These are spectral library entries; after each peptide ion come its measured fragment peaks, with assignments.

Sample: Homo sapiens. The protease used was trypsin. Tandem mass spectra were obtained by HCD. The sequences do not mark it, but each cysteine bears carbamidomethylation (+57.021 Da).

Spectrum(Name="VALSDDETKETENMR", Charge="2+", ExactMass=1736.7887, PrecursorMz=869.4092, ions=[(110.073,27),(129.103,92),(143.118,88,"a2"),(143.208,30),(166.688,30),(168.219,33),(171.113,392,"b2"),(175.120,74,"y1"),(197.727,31),(250.986,42),(284.009,45),(284.197,87,"b3"),(294.953,96),(378.070,41),(389.094,45),(420.203,218,"y3"),(431.173,49),(478.162,49),(499.290,75),(549.249,67,"y4"),(556.309,54),(626.777,103,"y10²⁺"),(650.294,422,"y5"),(684.283,73,"y11²⁺"),(684.787,92,"y11²⁺ iso1"),(718.803,60,"y12-H2O²⁺"),(727.807,507,"y12²⁺"),(730.321,62,"b7"),(775.349,82,"y13-H2O²⁺"),(779.342,426,"y6"),(784.352,999,"y13²⁺"),(819.865,282,"y14²⁺"),(820.372,313,"y14²⁺ iso1"),(860.401,359,"precursor-H2O²⁺"),(907.431,334,"y7"),(969.396,56),(1008.486,394,"y8"),(1137.524,178,"y9"),(1252.545,274,"y10"),(1367.578,269,"y11"),(1454.605,478,"y12"),(1456.591,98),(1578.648,64)])
Estimated probability: 99%

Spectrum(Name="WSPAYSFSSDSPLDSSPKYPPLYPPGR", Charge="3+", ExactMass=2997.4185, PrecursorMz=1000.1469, ions=[(101.071,127),(120.080,287,"Imm-F"),(129.102,159),(130.065,208),(136.075,361,"Imm-Y"),(138.054,127),(141.102,199,"internal-PA-CO"),(159.091,177,"Imm-W"),(168.065,74),(169.097,620,"internal-PA"),(185.128,155),(204.086,244),(226.155,146,"internal-PK"),(242.149,136),(256.129,149,"internal-SPA"),(256.165,266),(257.092,190),(274.119,228,"b2"),(332.160,325,"internal-PAY"),(341.145,72),(401.181,69),(419.191,221,"internal-SPAY"),(426.245,501,"y4"),(442.209,76,"b4"),(605.268,127,"b5"),(729.887,135,"y13²⁺"),(792.089,69),(799.441,76,"y7"),(815.388,115),(892.461,166,"y16²⁺"),(896.494,693,"y8"),(903.446,230),(903.761,128),(909.111,999,"y25³⁺"),(935.987,191,"y17²⁺"),(936.498,308),(936.970,157),(938.451,133),(953.021,144),(953.529,211),(993.516,159,"y18²⁺"),(994.506,70),(994.827,126),(1001.998,304),(1002.514,352),(1028.511,69,"y19-NH3²⁺"),(1037.022,211,"y19²⁺"),(1059.559,171,"y9"),(1060.544,139),(1080.534,568,"y20²⁺"),(1154.056,384,"y21²⁺"),(1154.574,417),(1189.057,73,"y22-NH3²⁺"),(1197.590,580,"y22²⁺"),(1232.139,133),(1279.123,352,"y23²⁺"),(1284.674,154),(1288.640,72),(1289.616,76),(1314.632,194,"y24²⁺"),(1363.164,204,"y25²⁺"),(1406.622,122),(1458.749,105,"y13"),(2869.269,104)])
Estimated probability: 99%

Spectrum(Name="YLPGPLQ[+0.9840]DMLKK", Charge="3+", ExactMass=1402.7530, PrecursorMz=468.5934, ions=[(119.050,29),(127.087,80,"internal-PG-CO"),(129.103,237,"y1-H2O"),(130.087,70,"y1-NH3"),(136.076,999,"Imm-Y"),(147.113,131,"y1"),(155.082,174,"internal-PG"),(183.150,83,"internal-LP-CO"),(204.139,26),(211.145,37,"internal-LP"),(217.107,31),(217.137,25),(240.171,20),(242.187,29,"internal-LK"),(249.160,969,"a2"),(252.135,42,"internal-PGP"),(257.198,26,"y2-H2O"),(260.170,21,"y4²⁺"),(268.166,21,"internal-LPG"),(275.208,99,"y2"),(277.155,141,"b2"),(337.225,75),(340.187,35,"internal-PLQ[+0.9840]"),(365.220,71,"internal-LPGP"),(370.999,19),(376.119,18,"internal-Q[+0.9840]DM"),(376.544,131,"y10³⁺"),(388.293,49,"y3"),(433.209,23),(448.256,21),(454.984,23),(455.216,44,"internal-PLQ[+0.9840]D"),(478.268,25,"y8-H2O²⁺"),(486.784,28),(487.275,375,"y8²⁺"),(489.203,16,"internal-LQ[+0.9840]DM"),(494.264,65,"internal-PGPLQ[+0.9840]"),(500.266,27),(515.786,169,"y9²⁺"),(519.334,101,"y4"),(555.309,35,"y10-H2O²⁺"),(563.819,70),(564.312,699,"y10²⁺"),(586.257,23,"internal-PLQ[+0.9840]DM"),(591.278,27),(609.289,107,"internal-PGPLQ[+0.9840]D"),(634.362,124,"y5"),(690.424,22),(699.343,21,"internal-PLQ[+0.9840]DML"),(740.329,38),(745.397,28,"y6-H2O"),(756.359,27),(762.420,17),(763.404,177,"y6"),(821.464,21),(825.419,38),(827.428,21),(853.416,50),(876.489,93,"y7"),(902.476,16),(973.541,115,"y8"),(981.511,47),(999.520,20),(1030.564,233,"y9")])
Estimated probability: 99%

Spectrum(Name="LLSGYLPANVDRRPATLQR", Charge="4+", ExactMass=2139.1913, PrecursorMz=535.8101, ions=[(110.074,40),(120.083,72),(129.104,71),(130.088,20),(136.078,550,"Imm-Y"),(147.115,54),(158.094,21,"y1-NH3"),(159.115,42),(167.058,21),(169.100,34,"internal-PA"),(173.131,64,"internal-LS-CO"),(175.121,204,"y1"),(185.167,62),(187.147,73,"internal-TL-CO"),(193.100,35,"internal-GY-CO"),(199.183,999,"a2"),(201.126,54,"internal-LS"),(213.163,55),(215.142,42,"internal-TL"),(221.094,20,"internal-GY"),(227.178,287,"b2"),(240.137,21),(249.162,42),(283.144,51,"internal-PAN"),(299.065,223),(308.128,408,"internal-SGY"),(314.209,19,"b3"),(386.245,20),(393.220,46),(415.043,85),(421.213,43,"internal-LSGY"),(421.262,19,"y7²⁺"),(478.301,31),(490.800,50,"y8-NH3²⁺"),(492.947,41),(497.241,162,"internal-PANVD"),(498.621,146,"y13³⁺"),(499.310,334,"y8²⁺"),(503.112,48),(590.671,52,"y15³⁺"),(591.005,70,"y15³⁺ iso1"),(609.678,127,"y16³⁺"),(615.330,41),(632.688,42),(633.020,60),(638.690,994,"y17³⁺"),(642.018,49),(654.873,39,"y11-NH3²⁺"),(669.375,47),(669.878,51),(676.384,126,"y18³⁺"),(685.406,154,"y6"),(689.887,42),(690.379,24),(717.408,46),(729.912,35),(730.406,48),(730.911,55),(738.425,151,"y13-H2O²⁺"),(738.916,391,"y13-NH3²⁺"),(747.429,211,"y13²⁺"),(795.458,49,"y14-NH3²⁺"),(861.495,133),(870.476,35)])
Estimated probability: 99%

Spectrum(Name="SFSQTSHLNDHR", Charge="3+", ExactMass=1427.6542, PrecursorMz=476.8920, ions=[(110.072,69,"Imm-H"),(117.637,19),(120.081,235,"Imm-F"),(129.102,66),(131.457,22),(136.076,29),(144.081,28),(162.092,44),(163.060,19),(167.055,45),(175.119,66,"y1"),(200.294,24),(207.113,999,"a2"),(216.098,42,"internal-SQ"),(221.085,54),(225.043,71),(235.107,147,"b2"),(239.095,232),(251.102,111),(283.595,35),(294.170,36,"y2-H2O"),(295.104,152),(299.061,71),(312.178,719,"y2"),(313.115,45),(326.037,33),(369.122,208),(396.199,42,"y6²⁺"),(439.717,59,"y7²⁺"),(490.240,69,"y8²⁺"),(495.833,148),(541.245,146,"y4"),(542.235,40),(545.263,41,"y9-H2O²⁺"),(545.757,43,"y9-NH3²⁺"),(597.785,491,"y10²⁺"),(598.780,56),(654.329,145,"y5"),(674.383,73),(792.396,48),(879.436,50),(883.395,66),(979.465,59,"y8"),(980.484,53),(1130.502,50),(1184.852,43),(1403.191,44)])
Estimated probability: 99%